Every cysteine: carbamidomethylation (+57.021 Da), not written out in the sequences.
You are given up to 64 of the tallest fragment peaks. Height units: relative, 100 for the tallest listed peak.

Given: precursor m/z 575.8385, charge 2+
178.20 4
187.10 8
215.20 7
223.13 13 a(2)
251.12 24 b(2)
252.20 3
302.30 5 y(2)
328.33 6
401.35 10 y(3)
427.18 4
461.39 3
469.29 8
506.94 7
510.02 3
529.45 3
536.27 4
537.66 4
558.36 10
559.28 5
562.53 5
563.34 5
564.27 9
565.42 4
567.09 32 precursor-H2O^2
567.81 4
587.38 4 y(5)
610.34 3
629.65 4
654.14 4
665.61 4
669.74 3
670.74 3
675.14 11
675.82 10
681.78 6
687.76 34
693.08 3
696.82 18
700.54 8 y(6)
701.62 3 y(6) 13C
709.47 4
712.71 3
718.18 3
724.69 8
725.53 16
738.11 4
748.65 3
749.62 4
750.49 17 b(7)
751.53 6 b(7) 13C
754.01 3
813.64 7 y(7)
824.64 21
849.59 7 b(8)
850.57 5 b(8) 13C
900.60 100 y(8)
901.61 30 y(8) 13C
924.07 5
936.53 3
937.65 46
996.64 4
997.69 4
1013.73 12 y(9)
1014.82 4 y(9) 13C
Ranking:
1) HISLIADVFK(+8): 0.99
PTMs: a heavy SILAC label on K10; Molecular formula: C48[13C]6H87N11[15N]2O14; Monoisotopic mass: 1149.6637 Da; Precursor error: -1.1 ppm; Backbone bonds with an ion: 7 of 9; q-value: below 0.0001; Organism: Staphylococcus aureus; Observed mass: 1149.662 Da

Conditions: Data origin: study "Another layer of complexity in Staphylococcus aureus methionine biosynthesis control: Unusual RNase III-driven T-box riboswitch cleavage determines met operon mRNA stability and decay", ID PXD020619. The sample was prepared from Staphylococcus aureus subsp. aureus str. Newman. Enzyme: trypsin. Precursors were fragmented using CID. Low-resolution MS/MS; allow 0.5 m/z on fragment masses.